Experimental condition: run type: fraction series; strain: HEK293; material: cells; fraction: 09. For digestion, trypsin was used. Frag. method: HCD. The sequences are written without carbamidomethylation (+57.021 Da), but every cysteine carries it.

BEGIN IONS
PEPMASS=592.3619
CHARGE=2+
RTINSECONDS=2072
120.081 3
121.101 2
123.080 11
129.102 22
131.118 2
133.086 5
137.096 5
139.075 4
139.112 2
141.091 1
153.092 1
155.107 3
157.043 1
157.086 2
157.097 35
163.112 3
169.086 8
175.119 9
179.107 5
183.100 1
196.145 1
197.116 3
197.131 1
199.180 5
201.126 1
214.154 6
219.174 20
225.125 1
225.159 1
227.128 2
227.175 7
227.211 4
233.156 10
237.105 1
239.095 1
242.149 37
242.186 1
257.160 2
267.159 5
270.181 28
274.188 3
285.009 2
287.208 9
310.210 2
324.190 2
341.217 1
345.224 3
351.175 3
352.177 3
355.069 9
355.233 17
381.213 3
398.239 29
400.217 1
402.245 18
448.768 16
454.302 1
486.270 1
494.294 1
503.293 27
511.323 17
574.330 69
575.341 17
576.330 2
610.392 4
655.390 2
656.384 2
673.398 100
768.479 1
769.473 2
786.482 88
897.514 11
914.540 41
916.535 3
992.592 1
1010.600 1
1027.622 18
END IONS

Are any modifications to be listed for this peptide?
Affirmative: carbamylation on the N-terminus.

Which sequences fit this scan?
1. [Carbamyl]-ILQLVATGAVR [0.99]

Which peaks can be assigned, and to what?
129.10 is a1, 157.10 is b1, 175.12 is y1, 214.15 is internal LQ-CO, 242.15 is internal LQ, 242.19 is a2, 257.16 is y2-NH3, 270.18 is b2, 274.19 is y2, 341.22 is internal QLV, 345.22 is y3, 355.23 is internal LQL, 381.21 is b3-NH3, 398.24 is b3, 402.25 is y4, 448.77 is y9-H2O^2+, 454.30 is internal LQLV, 486.27 is y5-NH3, 494.29 is b4-NH3, 503.29 is y5, 511.32 is b4, 574.33 is y6, 610.39 is b5, 655.39 is y7-H2O, 673.40 is y7, 786.48 is y8, 897.51 is y9-NH3, 914.54 is y9, 1010.60 is y10-NH3, 1027.62 is y10

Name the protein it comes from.
Glutamine--tRNA ligase (QARS1, P47897), residues 499 to 509.

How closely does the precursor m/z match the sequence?
Computed m/z 592.3615, giving +0.7 ppm error.